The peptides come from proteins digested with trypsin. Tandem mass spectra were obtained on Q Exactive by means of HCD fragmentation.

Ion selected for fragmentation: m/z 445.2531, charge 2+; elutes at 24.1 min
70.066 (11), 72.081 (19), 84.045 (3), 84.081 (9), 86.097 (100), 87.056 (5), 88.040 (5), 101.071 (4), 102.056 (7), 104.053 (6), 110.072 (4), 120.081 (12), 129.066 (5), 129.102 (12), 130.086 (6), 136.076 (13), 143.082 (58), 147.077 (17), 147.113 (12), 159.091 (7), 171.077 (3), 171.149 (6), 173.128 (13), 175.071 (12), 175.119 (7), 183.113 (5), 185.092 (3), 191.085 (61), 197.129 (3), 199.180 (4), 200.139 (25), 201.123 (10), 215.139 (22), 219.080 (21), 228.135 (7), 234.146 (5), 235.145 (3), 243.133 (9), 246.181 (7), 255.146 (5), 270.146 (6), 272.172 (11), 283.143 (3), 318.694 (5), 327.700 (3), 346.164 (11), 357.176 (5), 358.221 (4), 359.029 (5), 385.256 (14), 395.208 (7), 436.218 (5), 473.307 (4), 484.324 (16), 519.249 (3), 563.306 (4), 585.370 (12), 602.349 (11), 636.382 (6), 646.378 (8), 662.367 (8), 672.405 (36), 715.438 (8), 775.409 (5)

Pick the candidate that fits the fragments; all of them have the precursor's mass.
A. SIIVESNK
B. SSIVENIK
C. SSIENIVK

C, i.e. SSIENIVK. The counts of b and y ions that match are 2 for A, 5 for B and 7 for C.

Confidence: almost certain
Fragment matches:
  147.113 y1
  246.181 y2
  473.307 y4
  602.349 y5
  715.438 y6
  358.221 y6²⁺
  175.071 b2
  129.102 y1-H2O
  130.086 y1-NH3
  270.146 b3-H2O
  147.077 a2
  357.176 int IEN
  72.081 V immonium
  84.045 E-H2O immonium
  84.081 K-NH3 immonium
  86.097 L/I immonium
  87.056 N immonium
  102.056 E immonium